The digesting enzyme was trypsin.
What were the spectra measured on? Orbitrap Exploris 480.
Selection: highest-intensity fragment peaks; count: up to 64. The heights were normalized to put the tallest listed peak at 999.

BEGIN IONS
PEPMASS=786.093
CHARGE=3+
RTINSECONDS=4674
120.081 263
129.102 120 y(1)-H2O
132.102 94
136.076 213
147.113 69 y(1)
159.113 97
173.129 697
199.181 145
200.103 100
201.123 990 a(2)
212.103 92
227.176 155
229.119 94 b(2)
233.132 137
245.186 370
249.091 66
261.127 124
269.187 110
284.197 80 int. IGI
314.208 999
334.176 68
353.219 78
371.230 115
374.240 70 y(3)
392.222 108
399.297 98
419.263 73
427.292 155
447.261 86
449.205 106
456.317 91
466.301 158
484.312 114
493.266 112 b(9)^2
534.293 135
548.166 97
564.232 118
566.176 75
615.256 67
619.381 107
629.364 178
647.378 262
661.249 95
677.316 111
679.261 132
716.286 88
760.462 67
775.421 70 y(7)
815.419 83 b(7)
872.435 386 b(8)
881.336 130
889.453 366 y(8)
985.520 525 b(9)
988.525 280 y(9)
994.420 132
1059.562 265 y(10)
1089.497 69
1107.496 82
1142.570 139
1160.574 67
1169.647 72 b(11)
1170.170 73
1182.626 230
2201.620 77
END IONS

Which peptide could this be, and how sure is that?
LDTKDEIGILAQAVNQMAANLK
How sure: 99%
Next best: none

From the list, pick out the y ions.
y1, y3, y7, y8, y9 and y10.

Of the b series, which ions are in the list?
b2, b7, b8, b9 and b11.

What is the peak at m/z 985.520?
At m/z 985.520: b(9), corresponding to the first 9 residues (LDTKDEIGI), charge 1+.